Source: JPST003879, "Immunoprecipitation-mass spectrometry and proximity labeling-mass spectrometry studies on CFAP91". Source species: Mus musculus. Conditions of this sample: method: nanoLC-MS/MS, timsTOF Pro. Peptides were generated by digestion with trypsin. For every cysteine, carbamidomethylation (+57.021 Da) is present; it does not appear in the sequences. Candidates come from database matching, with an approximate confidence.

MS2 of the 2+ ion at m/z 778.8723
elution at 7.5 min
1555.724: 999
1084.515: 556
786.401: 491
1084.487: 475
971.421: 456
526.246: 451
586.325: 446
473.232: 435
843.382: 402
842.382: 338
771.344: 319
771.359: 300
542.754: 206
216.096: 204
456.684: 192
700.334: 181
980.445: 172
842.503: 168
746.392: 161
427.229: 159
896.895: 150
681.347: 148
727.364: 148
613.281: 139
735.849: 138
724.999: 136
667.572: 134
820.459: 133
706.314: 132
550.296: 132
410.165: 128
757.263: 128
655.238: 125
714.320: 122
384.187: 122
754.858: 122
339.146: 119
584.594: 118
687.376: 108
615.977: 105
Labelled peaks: 526.246 [y4], 613.281 [y5 +S], 714.320 [y6 +T], 771.359 [y7 +G], 842.382 [y8 +A], 971.421 [y9 +E], 1084.515 [y10 +I], 542.754 [y10^2], 216.096 [b3 +SAG], 473.232 [b6 +ASV], 586.325 [b7 +I], 786.401 [b9 +EA]
Best candidate: SAGASVIEAGTSESYK - very high
PTMs: none; Precursor error: -4.2 ppm; Backbone bonds with an ion: 8 of 15; Residues whose order the peaks leave open: S1-G3, A4-V6, E13-K16